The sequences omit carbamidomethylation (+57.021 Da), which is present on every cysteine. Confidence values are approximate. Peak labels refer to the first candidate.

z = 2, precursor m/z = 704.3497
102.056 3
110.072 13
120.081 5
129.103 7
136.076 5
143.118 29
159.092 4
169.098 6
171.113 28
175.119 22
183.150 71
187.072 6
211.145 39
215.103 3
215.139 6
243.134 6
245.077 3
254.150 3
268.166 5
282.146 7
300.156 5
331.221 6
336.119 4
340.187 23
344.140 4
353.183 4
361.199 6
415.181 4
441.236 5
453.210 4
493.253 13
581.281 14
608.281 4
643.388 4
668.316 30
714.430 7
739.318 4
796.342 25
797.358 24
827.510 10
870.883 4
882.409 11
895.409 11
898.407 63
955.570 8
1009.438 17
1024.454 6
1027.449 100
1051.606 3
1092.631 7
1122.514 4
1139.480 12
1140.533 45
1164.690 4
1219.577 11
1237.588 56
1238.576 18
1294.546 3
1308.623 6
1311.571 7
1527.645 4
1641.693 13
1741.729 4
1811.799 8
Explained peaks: y1 +R at 175.12, y2 +W at 361.20, y4 +GY at 581.28, y5 +S at 668.32, y6 +E at 797.36, y7 +T at 898.41, y8 +E at 1027.45, y9 +L at 1140.53, y10 +P at 1237.59, y11 +A at 1308.62, b2 +VA at 171.11, b3 +P at 268.17, y8-H2O at 1009.44, y9-H2O at 1122.51, y10-H2O at 1219.58, a2 at 143.12, internal AP at 169.10, internal PL-CO at 183.15, internal PL at 211.15, internal LE-CO at 215.14, internal LE at 243.13, internal PLE at 340.19, internal PLET at 441.24, immonium E at 102.06, immonium Y at 136.08, immonium W at 159.09
Putative peptide: VAPLETESGYWR, 99%
PTMs: none | Chemical formula: C64H94N16O20 | Error: +1.3 ppm | Share of listed intensity explained: 70% | Bond coverage: 10 of 11 | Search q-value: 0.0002 | Protein match: Ferric nitrobindin-like protein (SRIMR7_16630, A0ABY3Z210) | Protein's organism: Streptomyces rimosus | Neutral mass: 1406.685 Da | Order not shown by the fragments: G9-Y10

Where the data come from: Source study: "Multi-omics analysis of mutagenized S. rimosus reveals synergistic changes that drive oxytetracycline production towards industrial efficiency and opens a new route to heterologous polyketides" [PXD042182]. Sample species: Streptomyces rimosus subsp. rimosus. Sample conditions: material: cells. Proteins were digested with trypsin. Run on Q Exactive HF. Peaks come from MaxQuant's processed lists, in which most multiply charged fragments are given as 1+.